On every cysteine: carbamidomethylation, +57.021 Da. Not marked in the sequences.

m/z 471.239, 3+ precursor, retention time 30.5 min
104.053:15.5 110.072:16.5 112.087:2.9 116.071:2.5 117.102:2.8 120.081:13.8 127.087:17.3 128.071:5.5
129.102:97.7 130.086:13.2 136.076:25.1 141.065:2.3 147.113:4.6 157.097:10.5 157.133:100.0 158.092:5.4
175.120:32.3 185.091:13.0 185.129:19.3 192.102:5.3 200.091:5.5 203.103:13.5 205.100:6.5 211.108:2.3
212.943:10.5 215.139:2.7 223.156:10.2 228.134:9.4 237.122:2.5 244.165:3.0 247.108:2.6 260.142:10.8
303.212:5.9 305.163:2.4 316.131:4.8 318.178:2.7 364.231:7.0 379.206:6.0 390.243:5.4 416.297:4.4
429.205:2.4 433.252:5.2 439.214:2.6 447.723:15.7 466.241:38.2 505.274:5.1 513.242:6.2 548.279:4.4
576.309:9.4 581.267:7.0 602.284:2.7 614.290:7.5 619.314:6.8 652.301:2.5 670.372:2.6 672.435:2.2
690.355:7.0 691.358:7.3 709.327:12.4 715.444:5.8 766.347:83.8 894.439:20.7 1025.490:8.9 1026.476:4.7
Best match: AITTMKGGADSGFR, 99%
Bonds covered: 10 of 13; Precursor neutral mass: 1410.695 Da
Annotation: 175.120 = y1 +R | 379.206 = y3 +GF | 466.241 = y4 +S | 581.267 = y5 +D | 652.301 = y6 +A | 709.327 = y7 +G | 766.347 = y8 +G | 894.439 = y9 +K | 447.723 = y9^2+ | 1025.490 = y10 +M | 513.242 = y10^2+ | 614.290 = y12^2+ +TT | 185.129 = b2 +AI | 158.092 = y1-NH3 | 305.163 = y2-NH3 | 439.214 = y9-NH3^2+ | 157.133 = a2 | 185.091 = TT-H2O internal | 203.103 = TT internal | 215.139 = IT internal | 260.142 = MK internal | 104.053 = imm(M) | 112.087 = imm(R-NH3) | 120.081 = imm(F)

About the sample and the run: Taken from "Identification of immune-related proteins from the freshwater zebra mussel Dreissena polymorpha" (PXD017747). Taxonomy: Dreissena polymorpha. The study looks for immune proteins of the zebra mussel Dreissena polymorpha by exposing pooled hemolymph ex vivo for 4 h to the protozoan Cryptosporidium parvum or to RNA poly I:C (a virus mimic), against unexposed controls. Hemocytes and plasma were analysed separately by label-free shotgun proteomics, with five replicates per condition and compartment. Cleavage enzyme: trypsin. MS used: Q Exactive HF.